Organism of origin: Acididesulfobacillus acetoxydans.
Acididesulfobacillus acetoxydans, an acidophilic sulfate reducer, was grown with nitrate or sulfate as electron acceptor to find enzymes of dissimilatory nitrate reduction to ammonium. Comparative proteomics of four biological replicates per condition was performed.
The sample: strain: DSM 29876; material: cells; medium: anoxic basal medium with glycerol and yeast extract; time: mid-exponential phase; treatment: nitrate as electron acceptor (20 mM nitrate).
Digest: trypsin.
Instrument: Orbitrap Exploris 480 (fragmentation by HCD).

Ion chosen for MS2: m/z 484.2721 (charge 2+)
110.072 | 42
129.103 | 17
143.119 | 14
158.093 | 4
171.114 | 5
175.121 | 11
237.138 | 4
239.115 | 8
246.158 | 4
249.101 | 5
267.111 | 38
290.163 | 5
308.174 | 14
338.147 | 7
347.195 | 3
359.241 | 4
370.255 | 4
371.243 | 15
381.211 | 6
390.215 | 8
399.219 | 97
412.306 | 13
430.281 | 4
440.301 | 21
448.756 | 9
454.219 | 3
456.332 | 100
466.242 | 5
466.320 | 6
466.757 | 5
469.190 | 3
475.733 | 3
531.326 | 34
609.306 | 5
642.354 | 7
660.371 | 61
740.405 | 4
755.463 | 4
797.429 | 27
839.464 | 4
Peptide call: AVHETALAR
Probability: 99%
Chemical formula: C41H70N14O13
Error: +5.1 ppm
Bond coverage: 8 of 8
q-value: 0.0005
Protein match: Ribonuclease M5 (rnmV, A0A8S0XUZ1)
Location: 188-196
Organism: Acididesulfobacillus acetoxydans
Peptide ends: one end was not made by the enzyme
Residues whose order the peaks leave open: none
Fragment matches:
110.072 | 42 "immonium H"
129.103 | 17 "unknown"
143.119 | 14 "a2"
158.093 | 4 "y1-NH3"
171.114 | 5 "b2"
175.121 | 11 "y1"
237.138 | 4 "internal-VH"
239.115 | 8 "internal-HE-CO"
246.158 | 4 "y2"
249.101 | 5 "internal-HE-H2O"
267.111 | 38 "internal-HE"
290.163 | 5 "b3-H2O"
308.174 | 14 "b3"
338.147 | 7 "unknown"
347.195 | 3 "unknown"
359.241 | 4 "y3"
370.255 | 4 "unknown"
371.243 | 15 "unknown"
381.211 | 6 "unknown"
390.215 | 8 "y7-H2O++"
399.219 | 97 "y7++"
412.306 | 13 "unknown"
430.281 | 4 "y4"
440.301 | 21 "unknown"
448.756 | 9 "y8++"
454.219 | 3 "unknown"
456.332 | 100 "unknown"
466.242 | 5 "unknown"
466.320 | 6 "unknown"
466.757 | 5 "unknown"
469.190 | 3 "unknown"
475.733 | 3 "unknown"
531.326 | 34 "y5"
609.306 | 5 "b6"
642.354 | 7 "y6-H2O"
660.371 | 61 "y6"
740.405 | 4 "unknown"
755.463 | 4 "unknown"
797.429 | 27 "y7"
839.464 | 4 "unknown"